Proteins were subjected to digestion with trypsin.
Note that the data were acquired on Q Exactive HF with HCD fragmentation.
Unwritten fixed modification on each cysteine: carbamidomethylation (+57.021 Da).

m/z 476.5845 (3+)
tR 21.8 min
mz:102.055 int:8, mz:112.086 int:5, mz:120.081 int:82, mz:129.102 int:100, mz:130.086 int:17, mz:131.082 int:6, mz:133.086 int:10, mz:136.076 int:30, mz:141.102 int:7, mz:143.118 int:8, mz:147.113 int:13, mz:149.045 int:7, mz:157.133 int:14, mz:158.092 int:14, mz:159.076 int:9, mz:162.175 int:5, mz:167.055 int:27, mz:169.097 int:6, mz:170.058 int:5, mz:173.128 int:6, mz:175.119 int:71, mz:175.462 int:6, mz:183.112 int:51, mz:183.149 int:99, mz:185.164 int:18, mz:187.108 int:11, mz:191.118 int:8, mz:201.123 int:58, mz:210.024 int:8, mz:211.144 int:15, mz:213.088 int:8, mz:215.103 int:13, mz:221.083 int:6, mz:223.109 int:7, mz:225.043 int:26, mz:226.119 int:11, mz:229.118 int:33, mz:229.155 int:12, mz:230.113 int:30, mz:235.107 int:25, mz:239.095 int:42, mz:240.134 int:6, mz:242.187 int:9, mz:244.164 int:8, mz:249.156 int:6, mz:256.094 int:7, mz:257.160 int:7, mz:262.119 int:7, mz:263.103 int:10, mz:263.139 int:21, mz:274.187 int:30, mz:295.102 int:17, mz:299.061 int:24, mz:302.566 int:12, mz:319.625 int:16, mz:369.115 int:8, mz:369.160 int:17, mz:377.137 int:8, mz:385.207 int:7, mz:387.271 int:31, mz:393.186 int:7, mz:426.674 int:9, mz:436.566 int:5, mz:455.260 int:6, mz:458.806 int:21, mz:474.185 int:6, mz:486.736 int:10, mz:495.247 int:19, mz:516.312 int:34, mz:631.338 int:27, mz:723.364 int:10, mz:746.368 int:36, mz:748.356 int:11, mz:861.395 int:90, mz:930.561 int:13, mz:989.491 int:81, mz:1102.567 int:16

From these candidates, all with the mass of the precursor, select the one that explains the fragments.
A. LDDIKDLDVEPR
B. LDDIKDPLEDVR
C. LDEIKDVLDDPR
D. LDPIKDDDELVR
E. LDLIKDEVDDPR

LDPIKDDDELVR, choice D. Matched b and y ions by option: 2 for A, 4 for B, 2 for C, 11 for D and 2 for E.

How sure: high, 99%
Annotated peaks: 175.12 -> y1, 274.19 -> y2, 387.27 -> y3, 516.31 -> y4, 631.34 -> y5, 746.37 -> y6, 861.40 -> y7, 989.49 -> y8, 495.25 -> y8++, 1102.57 -> y9, 229.12 -> b2, 158.09 -> y1-NH3, 257.16 -> y2-NH3, 486.74 -> y8-NH3++, 201.12 -> a2, 474.19 -> int KDDD, 102.06 -> imm E, 112.09 -> imm R-NH3